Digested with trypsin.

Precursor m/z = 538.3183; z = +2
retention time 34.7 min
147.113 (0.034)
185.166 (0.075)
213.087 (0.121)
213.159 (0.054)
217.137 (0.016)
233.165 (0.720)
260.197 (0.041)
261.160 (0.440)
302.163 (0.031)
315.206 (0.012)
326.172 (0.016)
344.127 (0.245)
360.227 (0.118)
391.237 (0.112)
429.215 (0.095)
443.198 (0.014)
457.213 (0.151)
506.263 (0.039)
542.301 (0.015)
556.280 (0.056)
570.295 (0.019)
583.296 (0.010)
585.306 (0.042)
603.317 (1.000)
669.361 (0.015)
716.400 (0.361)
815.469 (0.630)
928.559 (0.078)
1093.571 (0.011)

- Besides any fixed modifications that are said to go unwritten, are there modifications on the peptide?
  None.

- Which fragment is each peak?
  147.113 (y1), 260.197 (y2), 391.237 (y3), 506.263 (y4), 603.317 (y5), 302.163 (y5^2), 716.400 (y6), 815.469 (y7), 928.559 (y8), 261.160 (b2), 360.227 (b3), 585.306 (y5-H2O), 233.165 (a2), 185.166 (int LV-CO), 213.087 (int PD), 213.159 (int LV), 326.172 (int IPD), 344.127 (int PDM), 457.213 (int IPDM)

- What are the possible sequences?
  {"FLVIPDMLK": 0.99}

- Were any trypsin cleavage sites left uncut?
  There are none.

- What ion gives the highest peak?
  m/z 603.317 is labelled y5, which refers to the last 5 residues (PDMLK), charge 1+.

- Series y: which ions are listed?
  y1, y2, y3, y4, y5, y6, y7 and y8.